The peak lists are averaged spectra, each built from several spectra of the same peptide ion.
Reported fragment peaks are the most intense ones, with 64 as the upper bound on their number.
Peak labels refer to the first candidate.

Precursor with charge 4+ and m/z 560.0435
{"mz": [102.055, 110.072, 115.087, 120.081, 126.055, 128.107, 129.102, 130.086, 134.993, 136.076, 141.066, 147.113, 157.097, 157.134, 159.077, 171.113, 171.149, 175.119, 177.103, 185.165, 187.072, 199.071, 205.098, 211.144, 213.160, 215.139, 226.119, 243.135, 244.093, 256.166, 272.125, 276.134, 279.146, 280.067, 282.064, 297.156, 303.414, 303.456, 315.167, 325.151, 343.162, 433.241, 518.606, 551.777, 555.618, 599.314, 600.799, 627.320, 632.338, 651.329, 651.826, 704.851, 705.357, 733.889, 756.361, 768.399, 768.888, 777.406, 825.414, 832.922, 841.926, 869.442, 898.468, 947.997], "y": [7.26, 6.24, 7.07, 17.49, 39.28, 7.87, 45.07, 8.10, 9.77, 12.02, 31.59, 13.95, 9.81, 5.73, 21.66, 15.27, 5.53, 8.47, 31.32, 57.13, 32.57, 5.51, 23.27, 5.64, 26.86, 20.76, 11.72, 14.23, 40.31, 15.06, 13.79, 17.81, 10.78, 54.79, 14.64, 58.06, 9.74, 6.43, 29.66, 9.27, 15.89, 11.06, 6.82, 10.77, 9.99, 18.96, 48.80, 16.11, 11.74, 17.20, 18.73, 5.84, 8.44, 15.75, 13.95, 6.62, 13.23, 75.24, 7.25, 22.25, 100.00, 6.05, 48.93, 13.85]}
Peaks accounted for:
- y1 +K, 147.113
- y4 +SAQ, 433.241
- y6 +GH, 627.320
- y7 +E, 756.361
- y8 +L, 869.442
- y14++, 733.889
- y15++ +S, 777.406
- y15+++, 518.606
- y16++ +E, 841.926
- y17++ +L, 898.468
- y17+++, 599.314
- y18++ +V, 947.997
- y18+++, 632.338
- b2 +AD, 187.072
- b3 +G, 244.093
- b4 +V, 343.162
- y1-H2O, 129.102
- y1-NH3, 130.086
- y15-H2O++, 768.399
- y15-NH3++, 768.888
- y16-H2O++, 832.922
- b4-H2O, 325.151
- a2, 159.077
- a4, 315.167
- int GV, 157.097
- int VL-CO, 185.165
- int VL, 213.160
- int LE-CO, 215.139
- int LE, 243.135
- int GVV, 256.166
- int DGV, 272.125
- imm E, 102.055
- imm H, 110.072
Proposed sequence: ADGVVLESGGRLDVLEGHSAQK
Certainty: confident
Elemental formula: C94H157N29O34
Theoretical neutral mass: 2236.1448 Da
Explained intensity: 59%
Order not fixed by the main ion series: A1-D2, G9-V14, G17-H18, S19-Q21

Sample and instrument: Origin (species): Escherichia coli. The experiment used HCD for fragmentation.